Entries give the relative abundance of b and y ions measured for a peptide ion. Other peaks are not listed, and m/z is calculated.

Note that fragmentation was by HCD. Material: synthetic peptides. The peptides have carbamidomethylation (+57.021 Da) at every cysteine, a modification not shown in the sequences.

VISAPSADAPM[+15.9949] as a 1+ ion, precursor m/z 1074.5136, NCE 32
[166.053, 6] "y1"
[213.160, 9] "b2"
[263.106, 100] "y2"
[334.143, 14] "y3"
[704.292, 29] "y7"
[741.378, 5] "b8"
[812.415, 7] "b9"

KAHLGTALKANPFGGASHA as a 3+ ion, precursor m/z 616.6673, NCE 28
[200.139, 13] "b2"
[227.114, 22] "y2"
[314.146, 13] "y3"
[337.198, 13] "b3"
[372.177, 61] "y8++"
[396.740, 9] "b8++"
[429.199, 9] "y9++"
[442.204, 9] "y5"
[450.282, 26] "b4"
[460.787, 17] "b9++"
[496.306, 39] "b10++"
[499.226, 43] "y6"
[528.765, 9] "y11++"
[553.327, 65] "b11++"
[585.307, 13] "y12++"
[601.854, 9] "b12++"
[646.294, 22] "y7"
[671.349, 9] "y14++"
[675.388, 13] "b13++"
[679.389, 13] "b7"
[699.860, 78] "y15++"
[743.347, 100] "y8"
[756.402, 43] "y16++"
[767.928, 13] "b16++"
[792.473, 35] "b8"
[811.444, 52] "b17++"
[824.931, 22] "y17++"
[857.390, 26] "y9"
[860.450, 17] "y18++"
[879.974, 13] "b18++"
[920.568, 9] "b9"
[928.427, 30] "y10"
[1056.522, 4] "y11"
[1105.648, 13] "b11"

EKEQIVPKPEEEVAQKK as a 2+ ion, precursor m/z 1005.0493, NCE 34
[258.145, 10] "b2"
[275.208, 14] "y2"
[387.187, 14] "b3"
[403.266, 5] "y3"
[474.303, 11] "y4"
[515.246, 11] "b4"
[573.372, 5] "y5"
[628.330, 10] "b5"
[702.414, 9] "y6"
[727.398, 13] "b6"
[876.481, 11] "y15++"
[1057.552, 30] "y9"
[1282.700, 100] "y11"
[1381.769, 23] "y12"
[1494.853, 5] "y13"

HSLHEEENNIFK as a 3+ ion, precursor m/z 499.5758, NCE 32
[147.113, 40] "y1"
[225.098, 16] "b2"
[238.124, 30] "b4++"
[294.181, 45] "y2"
[302.646, 26] "b5++"
[338.182, 19] "b3"
[367.167, 21] "b6++"
[407.265, 5] "y3"
[431.688, 17] "b7++"
[475.241, 26] "b4"
[488.710, 66] "b8++"
[521.308, 4] "y4"
[545.731, 100] "b9++"
[580.273, 15] "y9++"
[602.273, 8] "b10++"
[604.284, 7] "b5"
[635.351, 11] "y5"
[636.815, 2] "y10++"
[680.331, 7] "y11++"
[733.326, 6] "b6"
[764.394, 13] "y6"
[862.369, 5] "b7"
[893.436, 16] "y7"
[976.412, 9] "b8"
[1022.479, 10] "y8"
[1090.455, 18] "b9"
[1159.538, 1] "y9"
[1203.539, 2] "b10"

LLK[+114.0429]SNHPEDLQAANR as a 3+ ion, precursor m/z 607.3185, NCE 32
[175.119, 6] "y1"
[227.175, 10] "b2"
[289.162, 3] "y2"
[360.199, 8] "y3"
[431.236, 20] "y4"
[469.313, 13] "b3"
[507.254, 30] "y9++"
[559.295, 16] "y5"
[574.788, 4] "b9++"
[575.784, 11] "y10++"
[632.805, 5] "y11++"
[672.379, 19] "y6"
[676.321, 34] "y12++"
[695.360, 2] "b11++"
[787.406, 20] "y7"
[797.390, 100] "y13++"
[807.447, 8] "b6"
[853.932, 31] "y14++"
[916.448, 10] "y8"
[1013.501, 63] "y9"
[1148.569, 2] "b9"
[1150.560, 4] "y10"
[1261.654, 1] "b10"
[1264.603, 3] "y11"
[1351.635, 2] "y12"

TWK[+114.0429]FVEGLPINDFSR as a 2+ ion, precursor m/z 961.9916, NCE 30
[175.119, 4] "y1"
[262.151, 3] "y2"
[288.134, 8] "b2"
[409.219, 12] "y3"
[524.246, 5] "y4"
[530.272, 43] "b3"
[638.289, 9] "y5"
[677.341, 11] "b4"
[751.373, 2] "y6"
[776.409, 11] "b5"
[818.428, 15] "y13++"
[848.426, 100] "y7"
[905.452, 11] "b6"
[911.468, 2] "y14++"
[961.510, 12] "y8"
[962.473, 43] "b7"
[1018.532, 56] "y9"
[1075.557, 14] "b8"
[1147.574, 54] "y10"
[1246.643, 39] "y11"
[1393.711, 43] "y12"
[1635.849, 5] "y13"

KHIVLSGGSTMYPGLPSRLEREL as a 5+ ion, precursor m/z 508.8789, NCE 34
[127.087, 1] "b3+++"
[132.102, 5] "y1"
[266.161, 2] "b2"
[379.245, 3] "b3"
[396.740, 2] "b8++"
[417.246, 2] "y3"
[422.910, 25] "y11+++"
[440.256, 2] "b9++"
[477.265, 2] "y12+++"
[478.314, 3] "b4"
[490.780, 6] "b10++"
[500.283, 24] "y8++"
[556.300, 4] "b11++"
[556.825, 5] "y9++"
[585.336, 28] "y10++"
[591.398, 2] "b5"
[633.862, 100] "y11++"
[659.372, 2] "y5"
[715.394, 8] "y12++"
[792.473, 2] "b8"
[879.505, 2] "b9"
[980.552, 4] "b10"
[1111.593, 1] "b11"

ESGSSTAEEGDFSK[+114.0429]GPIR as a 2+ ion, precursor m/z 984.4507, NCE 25
[175.119, 15] "y1"
[361.135, 6] "b4"
[385.256, 14] "y3"
[442.277, 60] "y4"
[448.167, 6] "b5"
[549.215, 7] "b6"
[620.252, 12] "b7"
[674.828, 3] "y11++"
[684.415, 22] "y5"
[710.347, 5] "y12++"
[749.295, 16] "b8"
[760.871, 13] "y13++"
[771.447, 37] "y6"
[804.387, 22] "y14++"
[847.903, 7] "y15++"
[876.413, 35] "y16++"
[878.337, 11] "b9"
[918.516, 35] "y7"
[919.929, 10] "y17++"
[1033.542, 17] "y8"
[1050.386, 16] "b11"
[1090.564, 100] "y9"
[1197.454, 7] "b12"
[1219.607, 74] "y10"
[1284.486, 5] "b13"
[1348.649, 75] "y11"
[1419.686, 51] "y12"
[1520.734, 19] "y13"
[1526.624, 9] "b14"
[1583.646, 5] "b15"
[1607.766, 6] "y14"